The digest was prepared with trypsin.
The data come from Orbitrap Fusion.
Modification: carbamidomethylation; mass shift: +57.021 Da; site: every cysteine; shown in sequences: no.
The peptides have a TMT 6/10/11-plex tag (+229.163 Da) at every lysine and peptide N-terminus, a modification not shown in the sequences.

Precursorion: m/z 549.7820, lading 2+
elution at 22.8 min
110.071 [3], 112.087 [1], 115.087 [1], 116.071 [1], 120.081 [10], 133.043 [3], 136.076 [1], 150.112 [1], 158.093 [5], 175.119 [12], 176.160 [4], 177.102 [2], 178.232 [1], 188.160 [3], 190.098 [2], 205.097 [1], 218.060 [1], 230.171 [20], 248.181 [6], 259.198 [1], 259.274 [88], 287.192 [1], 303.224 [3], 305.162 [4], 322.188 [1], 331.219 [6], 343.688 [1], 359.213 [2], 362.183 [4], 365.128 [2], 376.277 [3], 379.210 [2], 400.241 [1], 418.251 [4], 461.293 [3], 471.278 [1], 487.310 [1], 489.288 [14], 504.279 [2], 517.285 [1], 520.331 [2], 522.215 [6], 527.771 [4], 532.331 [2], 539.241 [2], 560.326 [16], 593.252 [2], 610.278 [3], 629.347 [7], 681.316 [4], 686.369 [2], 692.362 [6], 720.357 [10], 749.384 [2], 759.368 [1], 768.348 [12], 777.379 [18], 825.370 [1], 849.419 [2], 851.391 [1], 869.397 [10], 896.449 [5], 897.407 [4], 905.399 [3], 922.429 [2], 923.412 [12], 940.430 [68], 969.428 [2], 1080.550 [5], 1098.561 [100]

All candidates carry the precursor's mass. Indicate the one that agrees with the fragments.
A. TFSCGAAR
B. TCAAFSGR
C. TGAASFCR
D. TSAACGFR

D.

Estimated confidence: high, 99%
What each peak is:
immonium R-17	112.087
immonium F	120.081
immonium C(cam)	133.043
y1-17	158.093
y1	175.119
intact tag	230.171
a1	303.224
y2-17	305.162
y2	322.188
b1	331.219
y3-17	362.183
internal-CGF	365.128
y3	379.210
b2-18	400.241
b2	418.251
a3	461.293
b3-18	471.278
b3	489.288
y4-17	522.215
a4	532.331
y4	539.241
b4	560.326
y5-17	593.252
y5	610.278
y6	681.316
a5	692.362
b5	720.357
a6	749.384
b6-18	759.368
y7	768.348
b6	777.379
parent	1098.561